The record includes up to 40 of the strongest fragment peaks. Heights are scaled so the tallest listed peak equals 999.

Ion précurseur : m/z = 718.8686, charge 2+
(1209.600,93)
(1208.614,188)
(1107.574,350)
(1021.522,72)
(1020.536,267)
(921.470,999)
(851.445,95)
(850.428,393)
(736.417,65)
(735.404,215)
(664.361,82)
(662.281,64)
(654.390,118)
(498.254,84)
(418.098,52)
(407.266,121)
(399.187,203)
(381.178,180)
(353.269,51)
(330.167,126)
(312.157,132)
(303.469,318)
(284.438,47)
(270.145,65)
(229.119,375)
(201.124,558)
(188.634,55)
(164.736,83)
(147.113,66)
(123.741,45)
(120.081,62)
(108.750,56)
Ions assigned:
921.47,y8
201.12,a2
850.43,y7
229.12,b2
1107.57,y10
1020.54,y9
735.40,y6
399.19,b4-H2O
1208.61,y11
312.16,b3-H2O
330.17,b3
407.27,y3
498.25,b5-H2O
664.36,y5
147.11,y1
120.08,immonium F
Top candidate: DLTSVADAEQFLK (prob. 99%)
Mods: none; Molecular formula: C63H101N15O23; Theoretical neutral mass: 1435.7195 Da; Backbone bonds with an ion: 9 of 12; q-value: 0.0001; Neutral mass: 1435.723 Da; Residues whose order the peaks leave open: D1-L2, E9-Q10, F11-L12

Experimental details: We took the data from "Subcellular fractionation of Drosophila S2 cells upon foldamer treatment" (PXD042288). The specimen is from Drosophila melanogaster. The sample: material: cultured cells; medium: Schneider's Drosophila medium; time: 48 h. Proteolytic enzyme: trypsin. Fragmentation by HCD; spectra measured on Q Exactive HF.